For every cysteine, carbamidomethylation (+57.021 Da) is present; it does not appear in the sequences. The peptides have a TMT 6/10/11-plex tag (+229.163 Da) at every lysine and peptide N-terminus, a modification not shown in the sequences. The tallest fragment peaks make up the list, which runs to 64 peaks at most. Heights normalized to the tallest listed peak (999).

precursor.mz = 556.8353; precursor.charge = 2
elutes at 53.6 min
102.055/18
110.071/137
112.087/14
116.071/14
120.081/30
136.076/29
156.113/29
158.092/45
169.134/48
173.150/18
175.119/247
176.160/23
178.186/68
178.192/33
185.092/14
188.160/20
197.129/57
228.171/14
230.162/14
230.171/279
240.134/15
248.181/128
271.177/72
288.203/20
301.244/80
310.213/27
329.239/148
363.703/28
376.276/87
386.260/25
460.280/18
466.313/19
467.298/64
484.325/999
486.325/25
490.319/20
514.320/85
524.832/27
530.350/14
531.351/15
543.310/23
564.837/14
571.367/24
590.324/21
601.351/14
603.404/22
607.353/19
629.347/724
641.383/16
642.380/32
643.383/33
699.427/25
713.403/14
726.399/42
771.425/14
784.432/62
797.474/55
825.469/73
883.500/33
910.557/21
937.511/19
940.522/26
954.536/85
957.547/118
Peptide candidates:
* VGQDPVLR (99%)
Mods: only the fixed ones; Formula: C46[13C]4H86N13[15N]O14; Theoretical neutral mass: 1111.6552 Da; Explained intensity: 70%; Backbone bonds with an ion: 7 of 7; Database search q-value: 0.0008; Source protein: Single-stranded DNA-binding protein, mitochondrial (SSBP1, Q04837); Species: Homo sapiens; Order not shown by the fragments: none
Identified fragments:
102.055/18 <unknown>
110.071/137 <unknown>
112.087/14 <R-NH3 immonium>
116.071/14 <unknown>
120.081/30 <unknown>
136.076/29 <unknown>
156.113/29 <unknown>
158.092/45 <y1-NH3>
169.134/48 <internal PV-CO>
173.150/18 <unknown>
175.119/247 <y1>
176.160/23 <unknown>
178.186/68 <unknown>
178.192/33 <unknown>
185.092/14 <unknown>
188.160/20 <unknown>
197.129/57 <internal PV>
228.171/14 <unknown>
230.162/14 <unknown>
230.171/279 <intact tag>
240.134/15 <unknown>
248.181/128 <unknown>
271.177/72 <y2-NH3>
288.203/20 <y2>
301.244/80 <a1>
310.213/27 <internal PVL>
329.239/148 <b1>
363.703/28 <unknown>
376.276/87 <unknown>
386.260/25 <b2>
460.280/18 <unknown>
466.313/19 <y4-H2O>
467.298/64 <y4-NH3>
484.325/999 <y4>
486.325/25 <a3>
490.319/20 <unknown>
514.320/85 <b3>
524.832/27 <unknown>
530.350/14 <unknown>
531.351/15 <unknown>
543.310/23 <unknown>
564.837/14 <unknown>
571.367/24 <unknown>
590.324/21 <unknown>
601.351/14 <a4>
603.404/22 <unknown>
607.353/19 <unknown>
629.347/724 <b4>
641.383/16 <unknown>
642.380/32 <unknown>
643.383/33 <unknown>
699.427/25 <unknown>
713.403/14 <unknown>
726.399/42 <b5>
771.425/14 <unknown>
784.432/62 <y7>
797.474/55 <a6>
825.469/73 <b6>
883.500/33 <unknown>
910.557/21 <unknown>
937.511/19 <unknown>
940.522/26 <unknown>
954.536/85 <unknown>
957.547/118 <unknown>

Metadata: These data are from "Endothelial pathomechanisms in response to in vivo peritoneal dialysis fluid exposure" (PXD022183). Organism of origin: Homo sapiens. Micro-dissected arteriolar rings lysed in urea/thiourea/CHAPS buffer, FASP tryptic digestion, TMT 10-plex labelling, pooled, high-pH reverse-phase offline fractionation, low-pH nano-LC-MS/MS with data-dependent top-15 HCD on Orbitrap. The digestion used trypsin. Instrument and fragmentation method: Q Exactive, HCD.